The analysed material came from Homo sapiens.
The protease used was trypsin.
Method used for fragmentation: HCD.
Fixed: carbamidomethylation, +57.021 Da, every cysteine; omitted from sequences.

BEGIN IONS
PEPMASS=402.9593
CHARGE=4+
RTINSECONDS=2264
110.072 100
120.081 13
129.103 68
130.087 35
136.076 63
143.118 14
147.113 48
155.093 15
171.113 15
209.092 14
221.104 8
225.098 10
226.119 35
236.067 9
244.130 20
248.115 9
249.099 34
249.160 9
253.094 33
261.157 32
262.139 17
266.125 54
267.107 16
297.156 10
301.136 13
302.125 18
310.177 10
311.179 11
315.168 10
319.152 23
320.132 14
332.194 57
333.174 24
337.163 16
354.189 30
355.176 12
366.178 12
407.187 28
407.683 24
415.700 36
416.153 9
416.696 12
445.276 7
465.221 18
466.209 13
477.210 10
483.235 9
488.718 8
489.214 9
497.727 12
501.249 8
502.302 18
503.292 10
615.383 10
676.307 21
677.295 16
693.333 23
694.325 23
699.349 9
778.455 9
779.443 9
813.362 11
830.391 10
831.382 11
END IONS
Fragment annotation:
110.07 immonium H
129.10 y1-H2O
130.09 y1-NH3
136.08 immonium Y
143.12 LG-CO internal
147.11 y1
171.11 LG internal
225.10 DH-CO internal
244.13 y2-NH3
248.12 b2-H2O
249.10 b2-NH3
253.09 DH internal
261.16 y2
266.13 b2
315.17 y3-NH3
319.15 b3-H2O
320.13 b3-NH3
332.19 y3
337.16 b3
366.18 IDH internal
407.19 b7-H2O 2+
407.68 b7-NH3 2+
445.28 y4
466.21 b4
488.72 b8-H2O 2+
489.21 b8-NH3 2+
497.73 b8 2+
502.30 y5
615.38 y6
676.31 b6-H2O
677.30 b6-NH3
694.33 b6
778.46 y7
813.36 b7-H2O
831.38 b7
Match: HQAQ[+0.9840]IDHYLGLANK
Confidence in the match: 0.98
Alternative assignments: -
Modifications: deamidation on Q4
Precursor mass error: +1.5 ppm
Protein: Reticulon-4 (RTN4, Q9NQC3)
Position in protein: 1158-1171
Protein's organism: Homo sapiens